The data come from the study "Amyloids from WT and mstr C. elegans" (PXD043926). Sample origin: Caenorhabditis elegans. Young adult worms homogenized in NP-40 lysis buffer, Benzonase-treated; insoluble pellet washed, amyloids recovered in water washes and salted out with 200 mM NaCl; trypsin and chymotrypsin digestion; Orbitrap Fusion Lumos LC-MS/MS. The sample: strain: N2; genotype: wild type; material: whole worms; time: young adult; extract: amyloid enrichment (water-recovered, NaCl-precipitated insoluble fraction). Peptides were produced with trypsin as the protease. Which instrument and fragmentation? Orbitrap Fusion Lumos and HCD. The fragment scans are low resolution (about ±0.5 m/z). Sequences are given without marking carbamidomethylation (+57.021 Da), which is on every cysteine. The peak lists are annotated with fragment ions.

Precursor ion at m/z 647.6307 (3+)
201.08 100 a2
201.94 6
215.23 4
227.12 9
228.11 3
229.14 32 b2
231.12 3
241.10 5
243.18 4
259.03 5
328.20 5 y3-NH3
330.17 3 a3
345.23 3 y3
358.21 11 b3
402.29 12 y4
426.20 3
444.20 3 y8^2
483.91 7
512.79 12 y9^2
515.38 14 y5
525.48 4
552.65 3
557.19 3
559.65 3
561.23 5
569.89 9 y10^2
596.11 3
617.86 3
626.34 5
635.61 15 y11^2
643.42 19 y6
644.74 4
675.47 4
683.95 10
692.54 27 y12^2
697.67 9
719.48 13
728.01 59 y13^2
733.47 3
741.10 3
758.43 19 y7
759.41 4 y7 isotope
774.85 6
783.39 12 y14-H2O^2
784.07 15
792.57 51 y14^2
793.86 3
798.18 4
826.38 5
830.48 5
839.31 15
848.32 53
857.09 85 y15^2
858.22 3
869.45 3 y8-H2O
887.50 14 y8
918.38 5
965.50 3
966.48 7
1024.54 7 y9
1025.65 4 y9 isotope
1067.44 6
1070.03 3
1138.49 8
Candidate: DLEEANMNHEN[Deamidated]QLGGLR
Reliability: 0.85
Other possibilities: none of these (confidence 0.15)
Theoretical neutral mass: 1939.8694 Da; Error: +0.4 ppm; Explained intensity: 66%; Organism: Caenorhabditis elegans; Observed mass: 1939.870 Da; Residues whose order the peaks leave open: D1-L2, G15-R17